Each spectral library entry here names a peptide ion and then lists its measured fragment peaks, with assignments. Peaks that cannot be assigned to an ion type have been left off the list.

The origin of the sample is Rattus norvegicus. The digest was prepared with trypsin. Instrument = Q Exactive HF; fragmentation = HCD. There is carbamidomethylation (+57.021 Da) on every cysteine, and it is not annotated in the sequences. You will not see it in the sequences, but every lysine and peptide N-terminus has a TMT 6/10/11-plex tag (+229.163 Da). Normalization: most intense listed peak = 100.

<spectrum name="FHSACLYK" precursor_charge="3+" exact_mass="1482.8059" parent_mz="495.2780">
<mz_values>110.072 133.043 136.076 230.171 257.651 292.163 301.169 376.276 416.704 514.296 539.340 601.327 652.423</mz_values>
<intensity_values>47 16 12 65 10 14 12 100 8 10 49 10 17</intensity_values>
<label>"H immonium" "C(cam) immonium" "Y immonium" "whole tag" "b2(2+)" "b3-18(2+)" "b3(2+)" "y1" "b5(2+)" "b2" "y2" "b3" "y3"</label>
</spectrum>
Chance of being right: 98%

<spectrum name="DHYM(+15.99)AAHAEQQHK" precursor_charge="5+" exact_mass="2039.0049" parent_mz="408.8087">
<mz_values>101.071 102.055 110.072 136.076 230.170 241.632 257.171 345.199 376.276 396.683 432.201 449.753 476.754 482.255 485.271 513.337</mz_values>
<intensity_values>11 13 100 38 43 8 8 13 80 12 10 7 6 24 18 15</intensity_values>
<label>"Q immonium" "E immonium" "H immonium" "Y immonium" "whole tag" "b2(2+)" "y2(2+)" "b1" "y1" "b4(2+)" "b5(2+)" "y5(2+)" "y6-17(2+)" "b2" "y6(2+)" "y2"</label>
</spectrum>
Chance of being right: 99%

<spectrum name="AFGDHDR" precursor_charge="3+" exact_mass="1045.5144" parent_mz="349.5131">
<mz_values>110.072 112.087 120.081 158.093 175.119 214.106 230.171 253.094 271.620 273.119 273.213 290.146 300.131 301.208 343.509 364.660 373.664 410.180 420.283 427.206 448.277 505.298 542.231 581.241 599.253 620.326 746.317</mz_values>
<intensity_values>100 7 52 3 38 36 46 5 5 4 11 38 5 39 16 3 6 2 5 26 16 19 6 3 11 31 4</intensity_values>
<label>"H immonium" "R-17 immonium" "F immonium" "y1-17" "y1" "y3(2+)" "whole tag" "int(DH)" "y4(2+)" "y2-17" "a1" "y2" "y5(2+)" "b1" "precursor-18(3+)" "y6-18(2+)" "y6(2+)" "y3-17" "a2" "y3" "b2" "b3" "y4" "y5-18" "y5" "b4" "y6"</label>
</spectrum>
Chance of being right: 99%

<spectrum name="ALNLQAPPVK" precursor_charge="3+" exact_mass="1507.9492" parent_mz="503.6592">
<mz_values>101.072 169.134 197.129 230.170 242.151 286.702 301.208 335.229 376.276 414.292 475.346 500.342 528.335 572.398 641.420 669.451 740.485 769.480 840.516</mz_values>
<intensity_values>17 6 5 40 14 39 10 83 100 11 21 5 95 81 35 72 11 51 29</intensity_values>
<label>"Q immonium" "int(PV-28)" "int(PV)" "whole tag" "int(LQ)" "y3(2+)" "b1" "y4(2+)" "y1" "b2" "y2" "a3" "b3" "y3" "b4" "y4" "y5" "b5" "b6"</label>
</spectrum>
Chance of being right: 99%

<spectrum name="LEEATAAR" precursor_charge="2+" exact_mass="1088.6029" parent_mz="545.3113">
<mz_values>102.055 112.087 158.093 175.119 229.130 230.170 300.168 315.259 343.254 489.278 536.305 601.343 618.321 672.375 747.362 755.412 773.428 844.459 915.491</mz_values>
<intensity_values>33 10 23 75 17 100 7 8 13 15 15 15 13 12 16 9 21 23 18</intensity_values>
<label>"E immonium" "R-17 immonium" "y1-17" "y1" "y2-17" "whole tag" "y3-17" "a1" "b1" "y5" "precursor-18(2+)" "b3" "y6" "b4" "y7" "b5-18" "b5" "b6" "b7"</label>
</spectrum>
Chance of being right: 99%